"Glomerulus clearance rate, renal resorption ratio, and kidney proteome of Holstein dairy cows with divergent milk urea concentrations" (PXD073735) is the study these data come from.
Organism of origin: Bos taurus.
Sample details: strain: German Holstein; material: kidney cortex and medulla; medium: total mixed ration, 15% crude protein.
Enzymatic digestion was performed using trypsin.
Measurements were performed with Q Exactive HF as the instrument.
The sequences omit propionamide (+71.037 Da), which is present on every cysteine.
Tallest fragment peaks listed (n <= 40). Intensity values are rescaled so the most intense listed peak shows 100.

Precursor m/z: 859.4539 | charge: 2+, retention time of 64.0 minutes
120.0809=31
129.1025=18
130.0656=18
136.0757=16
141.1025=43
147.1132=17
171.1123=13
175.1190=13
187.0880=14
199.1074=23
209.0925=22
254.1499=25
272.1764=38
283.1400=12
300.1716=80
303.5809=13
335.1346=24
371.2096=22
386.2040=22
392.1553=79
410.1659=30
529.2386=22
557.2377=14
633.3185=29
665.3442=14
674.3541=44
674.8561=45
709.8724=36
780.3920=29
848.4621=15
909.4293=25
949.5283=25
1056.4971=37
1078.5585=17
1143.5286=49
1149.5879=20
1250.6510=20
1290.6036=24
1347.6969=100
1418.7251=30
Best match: IWAPTAETSTELTGLK
Estimated probability: 0.99
Modifications: none; Elemental formula: C77H124N18O26; Mass error: -0.1 ppm; Intensity explained: 49%; Precursor neutral mass: 1716.893 Da; Order not fixed by the main ion series: I1-W2, S9-L15
Matched peaks:
147.1132	y1
848.4621	y8
949.5283	y9
1078.5585	y10
1149.5879	y11
1250.6510	y12
1347.6969	y13
674.3541	y13(2+)
1418.7251	y14
709.8724	y14(2+)
300.1716	b2
371.2096	b3
129.1025	y1-H2O
665.3442	y13-H2O(2+)
272.1764	a2
171.1123	int GL
199.1074	int PT
674.8561	y13(2+)+i
Another precursor seems to contribute: EPGSGFSFEFTEQQK (2+, m/z 859.39): y5 633.3185, y6 780.3920, y7 909.4293, y8 1056.4971, y9 1143.5286, y10 1290.6036